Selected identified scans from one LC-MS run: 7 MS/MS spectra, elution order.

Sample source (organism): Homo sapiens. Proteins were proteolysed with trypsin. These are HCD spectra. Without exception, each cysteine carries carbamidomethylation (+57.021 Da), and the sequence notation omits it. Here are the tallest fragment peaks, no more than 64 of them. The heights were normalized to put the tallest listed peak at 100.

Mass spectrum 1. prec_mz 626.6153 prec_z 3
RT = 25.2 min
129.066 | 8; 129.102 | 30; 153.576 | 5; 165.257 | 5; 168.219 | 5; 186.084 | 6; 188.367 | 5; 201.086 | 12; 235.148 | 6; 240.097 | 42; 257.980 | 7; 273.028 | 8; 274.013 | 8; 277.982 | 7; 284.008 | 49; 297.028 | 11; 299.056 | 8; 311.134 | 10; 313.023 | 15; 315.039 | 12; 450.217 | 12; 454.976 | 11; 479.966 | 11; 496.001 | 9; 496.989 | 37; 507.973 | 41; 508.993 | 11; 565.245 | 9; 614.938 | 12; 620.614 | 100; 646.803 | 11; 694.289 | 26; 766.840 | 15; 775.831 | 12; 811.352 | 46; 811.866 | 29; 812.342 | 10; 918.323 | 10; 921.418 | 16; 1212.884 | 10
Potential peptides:
1. QQAEENEKNLEDQ(+0.98)SSK	fairly high, 90%
Precursor mass error: -2.4 ppm
Bond coverage: 7 of 15
From protein: Raftlin (RFTN1, Q14699)
Assigned peaks:
mz,ion
129.102,y1-H2O
201.086,int. AE
240.097,b2-NH3
311.134,b3-NH3
450.217,y4
565.245,y5
620.614,parent-H2O 3+
646.803,y11 2+
694.289,y6
766.840,y13-H2O 2+
775.831,y13 2+
811.352,y14 2+
921.418,y8

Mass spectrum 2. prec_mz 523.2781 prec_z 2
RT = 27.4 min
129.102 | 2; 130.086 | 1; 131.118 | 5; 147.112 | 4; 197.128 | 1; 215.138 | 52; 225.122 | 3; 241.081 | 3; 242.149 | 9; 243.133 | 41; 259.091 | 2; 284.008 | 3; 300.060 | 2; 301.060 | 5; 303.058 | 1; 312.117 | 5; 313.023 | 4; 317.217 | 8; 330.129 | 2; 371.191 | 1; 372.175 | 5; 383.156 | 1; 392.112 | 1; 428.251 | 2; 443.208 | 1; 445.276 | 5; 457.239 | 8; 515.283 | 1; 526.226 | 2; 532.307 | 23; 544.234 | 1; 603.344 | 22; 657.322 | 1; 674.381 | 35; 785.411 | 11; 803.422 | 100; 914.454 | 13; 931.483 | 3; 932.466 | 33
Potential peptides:
1. IQ(+0.98)EAASQGLK	high, 99%
Precursor mass error: -3.3 ppm
Bond coverage: 8 of 9
From protein: Raftlin (RFTN1, Q14699)
Assigned peaks:
mz,ion
129.102,y1-H2O
130.086,y1-NH3
147.112,y1
215.138,a2
225.122,b2-H2O
241.081,int. Q(+0.98)E-H2O
243.133,b2
259.091,int. Q(+0.98)E
312.117,int. Q(+0.98)EA-H2O
317.217,y3
330.129,int. Q(+0.98)EA
372.175,b3
428.251,y4-NH3
443.208,b4
445.276,y4
515.283,y5-NH3
532.307,y5
603.344,y6
674.381,y7
785.411,y8-H2O
803.422,y8
914.454,y9-H2O
932.466,y9

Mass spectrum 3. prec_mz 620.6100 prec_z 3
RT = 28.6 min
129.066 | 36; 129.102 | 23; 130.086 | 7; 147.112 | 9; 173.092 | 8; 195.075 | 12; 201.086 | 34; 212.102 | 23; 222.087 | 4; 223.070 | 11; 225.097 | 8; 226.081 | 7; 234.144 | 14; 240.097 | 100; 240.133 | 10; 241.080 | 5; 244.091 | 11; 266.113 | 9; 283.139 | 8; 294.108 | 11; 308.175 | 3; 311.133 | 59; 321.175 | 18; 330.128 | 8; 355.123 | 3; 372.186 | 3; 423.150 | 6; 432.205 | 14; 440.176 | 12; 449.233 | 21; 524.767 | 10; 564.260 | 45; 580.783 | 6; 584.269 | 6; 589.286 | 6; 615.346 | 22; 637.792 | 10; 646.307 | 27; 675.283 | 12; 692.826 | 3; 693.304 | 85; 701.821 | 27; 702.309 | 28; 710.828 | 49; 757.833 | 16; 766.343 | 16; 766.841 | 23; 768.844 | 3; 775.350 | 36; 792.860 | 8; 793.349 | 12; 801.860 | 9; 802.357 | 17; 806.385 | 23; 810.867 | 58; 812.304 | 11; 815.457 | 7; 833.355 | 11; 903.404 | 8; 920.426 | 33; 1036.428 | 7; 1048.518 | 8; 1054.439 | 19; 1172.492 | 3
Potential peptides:
1. (-17.03)-QQAEENEKNLEDQSSK	high, 99%
Precursor mass error: -5.3 ppm
Bond coverage: 14 of 15
From protein: Raftlin (RFTN1, Q14699)
Assigned peaks:
mz,ion
129.102,y1-H2O
130.086,y1-NH3
147.112,y1
173.092,int. AE-CO
201.086,int. AE
212.102,a2
222.087,b2-H2O
223.070,b2-NH3
226.081,int. EN-H2O
234.144,y2
240.097,b2
244.091,int. EN
283.139,a3
294.108,b3-NH3
311.133,b3
321.175,y3
330.128,int. AEE
372.186,int. NEK
423.150,b4-NH3
432.205,y4-NH3
440.176,b4
449.233,y4
524.767,y9 2+
564.260,y5
584.269,b10 2+
589.286,y10 2+
637.792,y11-NH3 2+
646.307,y11 2+
693.304,y6
701.821,y12-H2O 2+
702.309,y12-NH3 2+
710.828,y12 2+
766.343,y13-H2O 2+
766.841,y13-NH3 2+
775.350,y13 2+
801.860,y14-H2O 2+
802.357,y14-NH3 2+
806.385,y7
810.867,y14 2+
812.304,b7
903.404,y8-NH3
920.426,y8
1036.428,b9-H2O
1048.518,y9
1054.439,b9

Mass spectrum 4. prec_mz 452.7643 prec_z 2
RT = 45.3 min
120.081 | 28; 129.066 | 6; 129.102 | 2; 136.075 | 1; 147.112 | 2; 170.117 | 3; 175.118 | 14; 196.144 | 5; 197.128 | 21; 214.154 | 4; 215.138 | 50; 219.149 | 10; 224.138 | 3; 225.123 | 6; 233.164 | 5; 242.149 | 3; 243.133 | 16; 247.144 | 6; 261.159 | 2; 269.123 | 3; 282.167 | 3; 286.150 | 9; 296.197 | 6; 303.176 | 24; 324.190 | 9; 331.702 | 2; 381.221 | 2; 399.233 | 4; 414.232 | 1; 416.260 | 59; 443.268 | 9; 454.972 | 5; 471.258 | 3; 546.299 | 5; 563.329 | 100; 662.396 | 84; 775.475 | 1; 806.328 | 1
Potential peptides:
1. Q(+0.98)IVFLQR	high, 98%
Precursor mass error: -4.1 ppm
Bond coverage: 6 of 6
Assigned peaks:
mz,ion
120.081,F immonium
175.118,y1
214.154,int. LQ-CO
215.138,a2
219.149,int. VF-CO
225.123,b2-H2O
233.164,int. FL-CO
242.149,int. LQ
243.133,b2
247.144,int. VF
261.159,int. FL
282.167,y4 2+
286.150,y2-NH3
303.176,y2
324.190,b3-H2O
331.702,y5 2+
399.233,y3-NH3
416.260,y3
471.258,b4-H2O
546.299,y4-NH3
563.329,y4
662.396,y5
775.475,y6

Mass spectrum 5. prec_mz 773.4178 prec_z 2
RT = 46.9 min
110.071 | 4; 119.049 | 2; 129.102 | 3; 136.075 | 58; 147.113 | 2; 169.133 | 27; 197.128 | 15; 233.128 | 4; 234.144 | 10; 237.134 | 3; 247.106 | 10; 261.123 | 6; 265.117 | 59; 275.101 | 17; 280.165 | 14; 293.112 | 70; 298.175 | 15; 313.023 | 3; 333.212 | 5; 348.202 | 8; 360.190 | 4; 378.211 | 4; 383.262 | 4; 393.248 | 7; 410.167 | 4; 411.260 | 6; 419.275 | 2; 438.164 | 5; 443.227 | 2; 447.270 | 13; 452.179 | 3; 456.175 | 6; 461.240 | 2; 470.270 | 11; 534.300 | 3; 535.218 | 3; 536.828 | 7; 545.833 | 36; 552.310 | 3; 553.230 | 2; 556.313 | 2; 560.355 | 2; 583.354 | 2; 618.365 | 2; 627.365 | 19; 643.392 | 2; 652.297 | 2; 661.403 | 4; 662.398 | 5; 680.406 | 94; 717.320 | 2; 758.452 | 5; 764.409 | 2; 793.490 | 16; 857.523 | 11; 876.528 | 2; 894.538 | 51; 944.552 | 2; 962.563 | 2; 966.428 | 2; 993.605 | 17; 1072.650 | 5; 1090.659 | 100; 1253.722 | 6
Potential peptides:
1. Q(+0.98)YYPVTIPLHVSK	high, 99%
Precursor mass error: -1.8 ppm
Bond coverage: 11 of 12
From protein: Raftlin (RFTN1, Q14699)
Assigned peaks:
mz,ion
110.071,H immonium
129.102,y1-H2O
136.075,Y immonium
147.113,y1
169.133,int. PV-CO
197.128,int. PV
233.128,int. YP-CO
234.144,y2
237.134,int. HV
261.123,int. YP
265.117,a2
275.101,b2-H2O
280.165,int. PVT-H2O
293.112,b2
298.175,int. PVT
333.212,y3
348.202,int. PLH
360.190,int. YPV
411.260,int. PVTI
438.164,b3-H2O
447.270,int. PLHV
456.175,b3
461.240,int. YPVT
470.270,y4
534.300,int. PLHVS
535.218,b4-H2O
536.828,y10-H2O 2+
545.833,y10 2+
553.230,b4
583.354,y5
627.365,y11 2+
652.297,b5
662.398,y6-H2O
680.406,y6
764.409,parent-H2O 2+
793.490,y7
876.528,y8-H2O
894.538,y8
993.605,y9
1072.650,y10-H2O
1090.659,y10
1253.722,y11

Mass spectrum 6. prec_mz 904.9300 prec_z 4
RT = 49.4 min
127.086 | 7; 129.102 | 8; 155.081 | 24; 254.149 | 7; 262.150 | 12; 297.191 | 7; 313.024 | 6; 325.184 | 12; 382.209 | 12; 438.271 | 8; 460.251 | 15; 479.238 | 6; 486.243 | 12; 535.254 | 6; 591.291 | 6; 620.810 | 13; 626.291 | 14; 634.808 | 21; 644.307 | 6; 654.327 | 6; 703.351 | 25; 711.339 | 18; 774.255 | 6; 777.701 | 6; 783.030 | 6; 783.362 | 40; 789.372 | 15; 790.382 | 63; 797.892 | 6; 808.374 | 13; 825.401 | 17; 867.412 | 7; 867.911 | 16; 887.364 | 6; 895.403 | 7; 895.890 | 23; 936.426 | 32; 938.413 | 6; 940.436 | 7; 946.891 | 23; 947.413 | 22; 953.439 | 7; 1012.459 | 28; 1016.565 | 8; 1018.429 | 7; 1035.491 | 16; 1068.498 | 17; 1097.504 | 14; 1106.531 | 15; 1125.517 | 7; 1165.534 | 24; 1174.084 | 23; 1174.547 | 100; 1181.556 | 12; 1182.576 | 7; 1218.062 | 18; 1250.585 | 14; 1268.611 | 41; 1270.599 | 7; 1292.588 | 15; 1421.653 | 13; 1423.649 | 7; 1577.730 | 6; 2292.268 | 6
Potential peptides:
1. GPVQEDKGEQLSPGGLLCGVGVEGEAVQNGPASHSR via the M+1 peak	fairly high, 90%
Bond coverage: 14 of 35
From protein: Raftlin (RFTN1, Q14699)
Assigned peaks:
mz,ion
127.086,a2
155.081,b2
254.149,b3
262.150,y2
325.184,int. PVQ
382.209,b4
438.271,int. PGGLL
486.243,y4
591.291,b11 2+
626.291,b12-NH3 2+
634.808,b12 2+
654.327,y6
789.372,y16-NH3 2+
797.892,y16 2+
808.374,y8-NH3
825.401,y8
867.412,y18-NH3 2+
867.911,y18-NH3 2+ 13C
936.426,y9-NH3
940.436,b9
947.413,y19-NH3 2+
953.439,y9
1035.491,y10-NH3
1068.498,b10
1106.531,y11-NH3
1174.084,b24-NH3 2+
1181.556,b11
1182.576,b24 2+
1250.585,b12-H2O
1268.611,b12
1292.588,y13-NH3
1421.653,y14-NH3
1577.730,y16-NH3

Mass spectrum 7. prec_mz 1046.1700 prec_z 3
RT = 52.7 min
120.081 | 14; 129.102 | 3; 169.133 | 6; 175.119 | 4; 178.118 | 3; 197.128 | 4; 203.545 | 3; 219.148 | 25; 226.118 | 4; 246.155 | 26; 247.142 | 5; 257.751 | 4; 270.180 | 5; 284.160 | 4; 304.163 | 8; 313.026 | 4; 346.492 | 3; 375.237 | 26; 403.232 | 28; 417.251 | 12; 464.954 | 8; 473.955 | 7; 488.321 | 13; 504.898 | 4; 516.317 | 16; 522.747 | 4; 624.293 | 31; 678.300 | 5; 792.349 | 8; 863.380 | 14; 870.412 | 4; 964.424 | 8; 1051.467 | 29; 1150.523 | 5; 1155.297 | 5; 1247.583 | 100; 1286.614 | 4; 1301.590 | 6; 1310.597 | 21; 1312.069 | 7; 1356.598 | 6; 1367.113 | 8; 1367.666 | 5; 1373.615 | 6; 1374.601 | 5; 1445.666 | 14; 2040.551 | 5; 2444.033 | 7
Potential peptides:
1. FVGVIPQYHSSVNSAGSSAPVSTANSTEDAR via the M+1 peak	fairly high, 90%
Bond coverage: 13 of 30
From protein: Raftlin (RFTN1, Q14699)
Assigned peaks:
mz,ion
120.081,F immonium
169.133,int. PV-CO
175.119,y1
197.128,int. PV
219.148,a2
226.118,int. PQ
246.155,y2
247.142,b2
270.180,int. GVI
284.160,int. PVS
304.163,b3
375.237,a4
403.232,b4
488.321,a5
516.317,b5
624.293,y12 2+
678.300,y6
792.349,y7
863.380,y8
964.424,y9
1051.467,y10
1150.523,y11
1247.583,y12
1301.590,y13-NH3
1310.597,y26 2+
1367.113,y27 2+
1445.666,b29 2+